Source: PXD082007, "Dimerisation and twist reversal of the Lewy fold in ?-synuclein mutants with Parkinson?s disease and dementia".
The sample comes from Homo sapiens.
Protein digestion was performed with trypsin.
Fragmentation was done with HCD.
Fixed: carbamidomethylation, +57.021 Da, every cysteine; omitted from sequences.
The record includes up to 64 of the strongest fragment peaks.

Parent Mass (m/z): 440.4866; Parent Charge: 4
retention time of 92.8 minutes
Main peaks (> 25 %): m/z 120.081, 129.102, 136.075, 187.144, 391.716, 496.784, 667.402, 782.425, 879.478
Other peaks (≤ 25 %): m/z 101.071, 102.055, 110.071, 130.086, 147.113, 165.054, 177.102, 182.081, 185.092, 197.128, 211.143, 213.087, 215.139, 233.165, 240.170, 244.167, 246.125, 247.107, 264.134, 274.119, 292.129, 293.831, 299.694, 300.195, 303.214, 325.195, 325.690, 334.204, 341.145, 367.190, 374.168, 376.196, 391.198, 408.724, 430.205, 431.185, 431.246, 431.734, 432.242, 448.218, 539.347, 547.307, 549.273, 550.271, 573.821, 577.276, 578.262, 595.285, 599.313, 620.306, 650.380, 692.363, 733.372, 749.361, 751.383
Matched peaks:
ion	m/z
y1+	147.11
y2+	303.21
y5+	667.40
y5++	334.20
y6+	782.43
y6++	391.72
y7+	879.48
y7+++	293.83
y8++	496.78
y9++	547.31
b2+	292.13
b3+	391.20
b4+	448.22
b5+	595.29
y1-H2O+	129.10
y1-NH3+	130.09
y5-NH3++	325.69
y10-H2O++	573.82
b2-H2O+	274.12
b3-NH3+	374.17
b4-H2O+	430.21
b5-H2O+	577.28
b5-NH3+	578.26
b7-H2O+	749.36
a1+	101.07
a2+	264.13
internal PN[+0.9840]-CO	185.09
internal TL-CO	187.14
internal TL-H2O	197.13
internal LP	211.14
internal PN[+0.9840]	213.09
internal TL	215.14
internal PN[+0.9840]Q	341.15
internal PN[+0.9840]QVHR	733.37
immonium H	110.07
immonium F	120.08
immonium Y	136.08
Peptide: QYVGFATLPN[+0.9840]QVHRK
Probability correct: 0.99
Mods: deamidation on N10; Elemental formula: C80H123N23O22; Theoretical neutral mass: 1757.9213 Da; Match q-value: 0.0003; Taxon: Homo sapiens; Observed mass: 1757.917 Da; Residues the ladder does not order: Q1-Y2, Q11-H13